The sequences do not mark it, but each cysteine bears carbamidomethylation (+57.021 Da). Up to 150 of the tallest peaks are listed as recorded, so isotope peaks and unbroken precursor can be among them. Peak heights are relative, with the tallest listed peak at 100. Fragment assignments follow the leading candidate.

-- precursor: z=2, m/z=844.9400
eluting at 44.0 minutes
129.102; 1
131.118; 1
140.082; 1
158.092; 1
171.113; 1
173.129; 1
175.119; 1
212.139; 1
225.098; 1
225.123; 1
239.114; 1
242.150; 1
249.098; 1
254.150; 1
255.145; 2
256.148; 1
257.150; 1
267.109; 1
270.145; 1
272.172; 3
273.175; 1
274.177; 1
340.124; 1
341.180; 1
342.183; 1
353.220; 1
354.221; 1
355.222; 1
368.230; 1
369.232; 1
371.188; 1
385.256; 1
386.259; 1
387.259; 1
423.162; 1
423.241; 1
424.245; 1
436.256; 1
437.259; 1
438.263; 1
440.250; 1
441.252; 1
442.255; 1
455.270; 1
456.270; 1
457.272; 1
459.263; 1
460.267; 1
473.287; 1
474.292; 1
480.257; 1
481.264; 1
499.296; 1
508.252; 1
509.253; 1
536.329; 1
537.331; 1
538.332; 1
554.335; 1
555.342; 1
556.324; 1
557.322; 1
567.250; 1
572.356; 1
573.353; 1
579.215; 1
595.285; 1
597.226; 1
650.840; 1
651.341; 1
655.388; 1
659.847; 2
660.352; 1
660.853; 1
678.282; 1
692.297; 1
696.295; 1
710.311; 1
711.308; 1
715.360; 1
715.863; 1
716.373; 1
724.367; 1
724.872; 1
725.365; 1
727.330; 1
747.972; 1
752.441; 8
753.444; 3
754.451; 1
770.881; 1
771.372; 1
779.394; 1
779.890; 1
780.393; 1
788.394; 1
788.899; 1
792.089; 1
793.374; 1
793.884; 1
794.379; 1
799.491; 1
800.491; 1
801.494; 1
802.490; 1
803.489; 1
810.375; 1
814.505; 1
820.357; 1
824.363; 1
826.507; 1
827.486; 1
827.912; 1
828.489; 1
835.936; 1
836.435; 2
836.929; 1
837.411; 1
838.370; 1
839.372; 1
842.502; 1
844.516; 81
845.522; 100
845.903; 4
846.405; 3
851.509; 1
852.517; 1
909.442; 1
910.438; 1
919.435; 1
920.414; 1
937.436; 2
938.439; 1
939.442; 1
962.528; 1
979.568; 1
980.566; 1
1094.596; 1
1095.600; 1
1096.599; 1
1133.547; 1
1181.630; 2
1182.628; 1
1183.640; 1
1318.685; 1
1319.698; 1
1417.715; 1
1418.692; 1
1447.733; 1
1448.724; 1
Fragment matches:
y1: 175.119
y2: 272.172
y3: 385.256
y4: 499.296
y5: 556.324
y6: 655.388
y7: 752.441
y8: 851.509
y9: 979.568
y10: 1094.596
y11: 1181.630
y12: 1318.685
y12(2+): 659.847
y13: 1447.733
y13(2+): 724.367
y14(2+): 788.394
b2: 242.150
b4: 508.252
b5: 595.285
b6: 710.311
b7: 838.370
b8: 937.436
b13: 1417.715
y1-NH3: 158.092
y2-NH3: 255.145
y3-NH3: 368.230
y12-H2O(2+): 650.840
y13-H2O(2+): 715.360
y14-H2O(2+): 779.394
y14-NH3(2+): 779.890
b2-NH3: 225.123
b6-H2O: 692.297
b7-H2O: 820.357
b8-H2O: 919.435
b8-NH3: 920.414
a4: 480.257
a7: 810.375
a8: 909.442
p-H2O(2+): 835.936
int. HS: 225.098
int. EH-CO: 239.114
int. EH-H2O: 249.098
int. PVG: 254.150
int. EH: 267.109
int. HSD: 340.124
int. VPVG: 353.220
y2 13C: 273.175
y2 13C2: 274.177
a4 13C: 481.264
b4 13C: 509.253
y5 13C: 557.322
y12-H2O(2+) 13C: 651.341
y12(2+) 13C: 660.352
y12(2+) 13C2: 660.853
b6 13C: 711.308
y13-H2O(2+) 13C: 715.863
y13(2+) 13C: 724.872
y7 13C: 753.444
y7 13C2: 754.451
y14-NH3(2+) 13C: 780.393
y14(2+) 13C: 788.899
p-H2O(2+) 13C: 836.435
b7 13C: 839.372
y8 13C: 852.517
a8 13C: 910.438
b8 13C: 938.439
b8 13C2: 939.442
y9 13C: 980.566
y10 13C: 1095.600
y10 13C2: 1096.599
y11 13C: 1182.628
y11 13C2: 1183.640
y12 13C: 1319.698
y13 13C: 1448.724
Candidate peptides: {"IQEHSDQVPVGNIPR": "99%"}
Error: +0.7 ppm
Backbone bonds with an ion: 14 of 14
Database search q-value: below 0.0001
From protein: DNA replication licensing factor MCM7 (Mcm7, Q61881)
Measured neutral mass: 1687.865 Da

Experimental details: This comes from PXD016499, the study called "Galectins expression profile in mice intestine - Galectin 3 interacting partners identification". The sample derives from Mus musculus. The sample: strain: C57BL/6; material: jejunum enterocytes. enzyme=trypsin. The method of fragmentation was HCD.